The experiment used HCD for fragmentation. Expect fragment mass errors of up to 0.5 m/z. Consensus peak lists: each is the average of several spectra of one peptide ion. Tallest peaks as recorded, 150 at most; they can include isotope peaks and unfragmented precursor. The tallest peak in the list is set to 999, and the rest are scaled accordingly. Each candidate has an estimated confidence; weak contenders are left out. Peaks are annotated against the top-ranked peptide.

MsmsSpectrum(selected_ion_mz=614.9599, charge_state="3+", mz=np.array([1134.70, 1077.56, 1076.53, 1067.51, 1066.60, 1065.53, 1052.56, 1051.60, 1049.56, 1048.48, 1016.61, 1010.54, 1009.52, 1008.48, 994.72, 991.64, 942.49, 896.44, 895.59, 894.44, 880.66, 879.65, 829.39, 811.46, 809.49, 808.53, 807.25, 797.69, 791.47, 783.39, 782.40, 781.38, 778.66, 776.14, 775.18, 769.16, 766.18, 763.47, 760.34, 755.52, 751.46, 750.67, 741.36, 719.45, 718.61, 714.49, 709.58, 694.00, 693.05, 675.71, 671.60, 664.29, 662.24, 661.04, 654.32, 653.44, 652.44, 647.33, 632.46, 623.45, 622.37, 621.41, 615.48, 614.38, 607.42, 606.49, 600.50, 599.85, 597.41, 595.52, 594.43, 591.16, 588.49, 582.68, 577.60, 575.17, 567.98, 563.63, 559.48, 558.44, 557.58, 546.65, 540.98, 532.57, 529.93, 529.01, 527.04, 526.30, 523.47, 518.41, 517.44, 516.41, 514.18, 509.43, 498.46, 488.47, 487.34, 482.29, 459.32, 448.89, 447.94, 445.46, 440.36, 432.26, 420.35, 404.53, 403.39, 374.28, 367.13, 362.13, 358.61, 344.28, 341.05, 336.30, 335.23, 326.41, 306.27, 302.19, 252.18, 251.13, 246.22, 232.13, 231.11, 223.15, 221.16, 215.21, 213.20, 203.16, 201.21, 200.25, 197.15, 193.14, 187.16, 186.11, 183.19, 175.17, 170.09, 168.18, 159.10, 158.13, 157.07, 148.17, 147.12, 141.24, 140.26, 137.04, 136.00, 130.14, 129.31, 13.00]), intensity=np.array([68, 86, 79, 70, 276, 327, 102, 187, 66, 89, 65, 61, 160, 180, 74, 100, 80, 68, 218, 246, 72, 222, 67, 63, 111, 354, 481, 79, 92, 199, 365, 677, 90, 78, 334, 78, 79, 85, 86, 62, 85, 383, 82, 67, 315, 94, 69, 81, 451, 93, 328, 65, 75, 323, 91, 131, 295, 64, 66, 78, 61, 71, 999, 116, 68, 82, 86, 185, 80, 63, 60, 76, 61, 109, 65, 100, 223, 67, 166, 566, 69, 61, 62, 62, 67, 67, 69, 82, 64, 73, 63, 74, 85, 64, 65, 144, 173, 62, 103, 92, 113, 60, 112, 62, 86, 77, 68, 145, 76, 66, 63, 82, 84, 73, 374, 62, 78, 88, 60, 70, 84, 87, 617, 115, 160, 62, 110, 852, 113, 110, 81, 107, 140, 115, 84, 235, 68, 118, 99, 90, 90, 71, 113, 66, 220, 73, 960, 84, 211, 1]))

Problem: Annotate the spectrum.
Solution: y1 (175.17) | y2 (246.22) | y3 (374.28) | y4 (487.34) | y5 (558.44) | y6 (671.60) | y7 (808.53) | y8 (879.65) | y8(2+) (440.36) | y9 (994.72) | y10 (1051.60) | y10(2+) (526.30) | y11(2+) (599.85) | y12(2+) (664.29) | y13(2+) (693.05) | y14(2+) (750.67) | y15(2+) (807.25) | b2 (231.11) | b3 (344.28) | b4 (459.32) | b5 (516.41) | y1-NH3 (158.13) | b2-H2O (213.20) | a2 (203.16) | y5 isotope (559.48) | y7 isotope (809.49) | y8 isotope (880.66) | y10 isotope (1052.56)

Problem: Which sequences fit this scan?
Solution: TELDGEM[Oxidation]GDAHIALQAR (prob. 99%)

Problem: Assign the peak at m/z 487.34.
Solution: The ion at m/z 487.34 is y4, corresponding to the last 4 residues (LQAR), charge 1+.

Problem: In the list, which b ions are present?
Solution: b2, b3, b4 and b5.

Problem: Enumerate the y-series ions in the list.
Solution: y1, y2, y3, y4, y5, y6, y7, y8, y9, y10, y11, y12, y13, y14 and y15.